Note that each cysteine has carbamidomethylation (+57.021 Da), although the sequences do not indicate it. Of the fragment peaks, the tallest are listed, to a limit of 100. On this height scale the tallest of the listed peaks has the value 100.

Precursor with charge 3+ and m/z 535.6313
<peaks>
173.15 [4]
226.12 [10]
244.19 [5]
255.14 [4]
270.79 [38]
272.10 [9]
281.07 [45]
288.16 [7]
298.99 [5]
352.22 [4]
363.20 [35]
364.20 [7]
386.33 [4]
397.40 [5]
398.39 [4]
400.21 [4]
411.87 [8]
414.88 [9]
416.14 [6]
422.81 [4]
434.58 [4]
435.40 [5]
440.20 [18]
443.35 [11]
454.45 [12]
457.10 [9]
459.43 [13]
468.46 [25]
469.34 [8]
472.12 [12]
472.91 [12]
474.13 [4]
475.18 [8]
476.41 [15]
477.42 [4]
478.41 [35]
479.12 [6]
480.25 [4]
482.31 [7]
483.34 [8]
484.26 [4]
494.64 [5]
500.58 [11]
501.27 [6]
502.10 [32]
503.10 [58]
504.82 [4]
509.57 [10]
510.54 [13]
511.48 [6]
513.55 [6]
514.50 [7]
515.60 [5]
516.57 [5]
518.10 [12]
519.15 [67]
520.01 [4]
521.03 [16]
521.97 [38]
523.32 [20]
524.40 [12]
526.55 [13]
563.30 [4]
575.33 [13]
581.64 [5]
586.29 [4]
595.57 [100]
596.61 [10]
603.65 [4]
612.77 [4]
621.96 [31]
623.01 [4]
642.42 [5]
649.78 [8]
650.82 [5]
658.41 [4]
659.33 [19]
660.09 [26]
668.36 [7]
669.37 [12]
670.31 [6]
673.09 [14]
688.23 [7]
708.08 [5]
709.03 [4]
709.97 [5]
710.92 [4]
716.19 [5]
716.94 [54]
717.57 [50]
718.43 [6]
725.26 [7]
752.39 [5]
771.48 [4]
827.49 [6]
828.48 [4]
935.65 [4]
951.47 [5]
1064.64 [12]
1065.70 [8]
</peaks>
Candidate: TADKFVVRLPDGMR
P(correct): 0.99
Lower-ranked matches: none in contention
PTMs: none | Calculated mass: 1603.8504 Da | Error: +13.5 ppm | Explained intensity: 33% | Cleavages seen: 9 of 13 | Neutral mass: 1603.872 Da | Order taken from the database: P10-D11, G12-R14
Interpreted peaks:
| m/z | ion |
|---|---|
| 363.20 | y3 |
| 575.33 | y5 |
| 422.81 | y7^2 |
| 521.97 | y9^2 |
| 595.57 | y10^2 |
| 659.33 | y11^2 |
| 440.20 | y11^3 |
| 716.94 | y12^2 |
| 502.10 | y13^3 |
| 173.15 | b2 |
| 416.14 | b4 |
| 563.30 | b5 |
| 459.43 | b8^2 |
| 621.96 | b11^2 |
| 478.41 | y4 or y12^3 |
| 364.20 | y3+i |

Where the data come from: Digested with trypsin. The fragmentation method was CID, and the measurements were made on Orbitrap Fusion. Fragment m/z values are accurate only to about 0.5.